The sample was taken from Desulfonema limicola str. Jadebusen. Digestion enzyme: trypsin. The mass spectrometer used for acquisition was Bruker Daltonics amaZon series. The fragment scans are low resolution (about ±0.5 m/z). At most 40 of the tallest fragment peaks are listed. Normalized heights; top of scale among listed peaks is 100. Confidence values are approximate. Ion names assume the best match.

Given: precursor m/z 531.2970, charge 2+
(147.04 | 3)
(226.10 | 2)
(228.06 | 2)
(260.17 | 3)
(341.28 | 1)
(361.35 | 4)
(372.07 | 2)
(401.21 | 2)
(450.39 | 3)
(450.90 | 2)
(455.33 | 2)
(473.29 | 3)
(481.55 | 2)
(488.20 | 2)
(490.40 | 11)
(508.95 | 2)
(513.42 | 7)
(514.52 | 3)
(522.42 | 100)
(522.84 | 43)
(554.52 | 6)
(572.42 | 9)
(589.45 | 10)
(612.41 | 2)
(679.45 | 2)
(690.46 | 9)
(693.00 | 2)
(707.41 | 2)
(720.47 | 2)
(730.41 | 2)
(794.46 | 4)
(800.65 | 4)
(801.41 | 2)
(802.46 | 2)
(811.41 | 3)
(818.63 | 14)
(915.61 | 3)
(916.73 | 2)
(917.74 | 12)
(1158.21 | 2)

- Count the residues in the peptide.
  10 amino acid residues.

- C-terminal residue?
  Lysine, K.

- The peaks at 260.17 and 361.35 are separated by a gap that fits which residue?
  The gap equals 101.18 and corresponds to threonine (T), which has a residue mass of 101.05.

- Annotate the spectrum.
  260.17 is y2+, 361.35 is y3+, 490.40 is y4+, 589.45 is y5+, 690.46 is y6+, 818.63 is y7+, 917.74 is y8+, 473.29 is b5+, 572.42 is b6+, 915.61 is b9+, 800.65 is y7-H2O+, 450.39 is y8-H2O++, 226.10 is b3-H2O+, 455.33 is b5-H2O+, 554.52 is b6-H2O+, 522.42 is precursor-H2O++, 916.73 is b9+ M+1

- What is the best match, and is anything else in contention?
  GSVQTVETLK (0.99)

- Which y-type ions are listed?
  y2, y3, y4, y5, y6, y7 and y8.

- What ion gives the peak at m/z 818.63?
  m/z 818.63 is labelled y7+, which refers to the last 7 residues (QTVETLK), charge 1+.

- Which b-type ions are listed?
  b5, b6 and b9.